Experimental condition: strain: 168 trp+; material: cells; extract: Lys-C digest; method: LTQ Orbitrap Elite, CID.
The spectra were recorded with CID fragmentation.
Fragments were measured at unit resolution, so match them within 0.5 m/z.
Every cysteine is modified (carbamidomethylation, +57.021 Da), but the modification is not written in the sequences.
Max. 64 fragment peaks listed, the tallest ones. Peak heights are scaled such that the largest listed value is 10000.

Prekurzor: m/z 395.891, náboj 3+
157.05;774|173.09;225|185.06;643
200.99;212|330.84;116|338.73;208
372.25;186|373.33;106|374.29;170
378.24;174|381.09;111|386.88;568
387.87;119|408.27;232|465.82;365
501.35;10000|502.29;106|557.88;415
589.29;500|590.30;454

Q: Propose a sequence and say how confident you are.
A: ALADAAREAGLK, probability 99%

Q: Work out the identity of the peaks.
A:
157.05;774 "a_2+"|173.09;225 "none"|185.06;643 "b_2+"
200.99;212 "none"|330.84;116 "none"|338.73;208 "none"
372.25;186 "none"|373.33;106 "none"|374.29;170 "none"
378.24;174 "none"|381.09;111 "none"|386.88;568 "none"
387.87;119 "none"|408.27;232 "y_8++"|465.82;365 "y_9++"
501.35;10000 "y_10++"|502.29;106 "none"|557.88;415 "y_11++"
589.29;500 "none"|590.30;454 "none"

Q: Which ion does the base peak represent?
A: m/z 501.35 = y_10++; the last 10 residues (ADAAREAGLK), charge 2+.

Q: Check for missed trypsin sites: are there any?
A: Cleavage was missed after R7, for a total of 1.

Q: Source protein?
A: Large ribosomal subunit protein uL18 (rplR, P46899), residues 108 to 119.